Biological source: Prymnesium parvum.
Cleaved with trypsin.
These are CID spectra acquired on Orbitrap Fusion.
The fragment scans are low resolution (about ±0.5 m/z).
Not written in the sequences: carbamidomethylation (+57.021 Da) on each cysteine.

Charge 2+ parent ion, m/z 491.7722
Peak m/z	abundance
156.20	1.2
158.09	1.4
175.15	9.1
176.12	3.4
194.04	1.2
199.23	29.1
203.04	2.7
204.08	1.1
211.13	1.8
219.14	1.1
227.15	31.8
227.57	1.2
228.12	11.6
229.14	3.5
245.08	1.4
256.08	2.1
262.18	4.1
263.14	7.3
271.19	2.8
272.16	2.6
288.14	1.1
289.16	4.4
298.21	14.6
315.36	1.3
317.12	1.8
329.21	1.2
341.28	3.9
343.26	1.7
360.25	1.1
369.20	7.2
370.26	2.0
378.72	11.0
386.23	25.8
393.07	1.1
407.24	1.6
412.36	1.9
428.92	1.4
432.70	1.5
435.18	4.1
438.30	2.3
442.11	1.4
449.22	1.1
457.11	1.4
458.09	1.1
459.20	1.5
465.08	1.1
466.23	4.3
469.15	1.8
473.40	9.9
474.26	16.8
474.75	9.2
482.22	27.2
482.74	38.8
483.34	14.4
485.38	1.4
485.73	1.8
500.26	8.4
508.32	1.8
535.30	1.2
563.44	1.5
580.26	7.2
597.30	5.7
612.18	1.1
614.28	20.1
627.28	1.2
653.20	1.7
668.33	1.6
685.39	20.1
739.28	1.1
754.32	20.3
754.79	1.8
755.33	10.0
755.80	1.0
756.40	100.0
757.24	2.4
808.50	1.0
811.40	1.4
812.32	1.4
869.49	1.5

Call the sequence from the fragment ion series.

The precursor sits at m/z 491.7722 with charge 2+, so the neutral mass is 981.530 Da.

Here is the y series, read from the C-terminus and starting from water plus a proton (19.018):
y1 175.15: +156.13 = R
y2 289.16: +114.01 = N
y3 386.23: +97.07 = P
y4 500.26: +114.03 = N
y5 614.28: +114.02 = N
y6 685.39: +71.11 = A
y7 756.40: +71.01 = A
End of the y ladder to MH+: 226.14 = a gap consistent with E + P, or L/I + L/I

b-ion series, N-terminus onward, starting at 1.007 (a proton):
b2 227.15: +226.14 = a gap consistent with E + P, or L/I + L/I
b3 298.21: +71.06 = A

Reading, N- to C-terminus: <gap 226.14>AANNPNR (unresolved stretches are given as masses).

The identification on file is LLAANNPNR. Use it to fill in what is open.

Gap 226.14 -> LL (226.168)
The whole peptide comes to 981.536 Da, against 981.530 measured.

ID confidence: 99%
Matched peaks: 175.15 is y1; 199.23 is a2; 227.15 is b2; 271.19 is y2-H2O; 289.16 is y2; 298.21 is b3; 341.28 is a4; 378.72 is y7^2+; 386.23 is y3; 435.18 is y8^2+; 466.23 is b5-NH3; 482.74 is prec-H2O^2+; 500.26 is y4; 580.26 is b6-NH3; 614.28 is y5; 685.39 is y6; 756.40 is y7; 757.24 is y7 isotope